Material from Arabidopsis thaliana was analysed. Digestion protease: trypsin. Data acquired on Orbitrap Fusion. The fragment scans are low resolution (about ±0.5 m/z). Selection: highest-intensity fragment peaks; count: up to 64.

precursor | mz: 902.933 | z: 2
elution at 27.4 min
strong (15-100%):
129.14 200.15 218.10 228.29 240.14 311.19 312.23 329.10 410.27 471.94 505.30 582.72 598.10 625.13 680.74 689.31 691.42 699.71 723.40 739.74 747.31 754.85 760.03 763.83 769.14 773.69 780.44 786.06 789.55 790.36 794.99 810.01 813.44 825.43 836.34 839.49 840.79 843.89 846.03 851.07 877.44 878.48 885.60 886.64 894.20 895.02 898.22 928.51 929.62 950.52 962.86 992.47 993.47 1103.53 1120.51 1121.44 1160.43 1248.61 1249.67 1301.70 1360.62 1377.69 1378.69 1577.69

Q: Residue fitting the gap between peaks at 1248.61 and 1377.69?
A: Difference 129.08, in line with glutamate (E) (residue mass 129.04).

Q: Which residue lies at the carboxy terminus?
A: Lysine, written K.

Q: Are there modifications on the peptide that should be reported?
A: No, none.

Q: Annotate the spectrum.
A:
218.10: y2 +AK
505.30: y5 +ATD
691.42: y7 +GE
877.44: y9 +GE
992.47: y10 +D
1120.51: y11 +Q
1248.61: y12 +K
625.13: y12 2+
1377.69: y13 +E
689.31: y13 2+
1577.69: y15 +TV
789.55: y15 2+
846.03: y16 2+ +L
228.29: b2 +NL
329.10: b3 +T
813.44: b7
928.51: b8 +D
129.14: y1-H2O
311.19: b3-H2O
410.27: b4-H2O
200.15: a2
894.20: p-H2O 2+
878.48: y9 isotope
993.47: y10 isotope
1121.44: y11 isotope
1249.67: y12 isotope
1378.69: y13 isotope

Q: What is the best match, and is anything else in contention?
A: NLTVEKQDGEGEATDAK (very strong)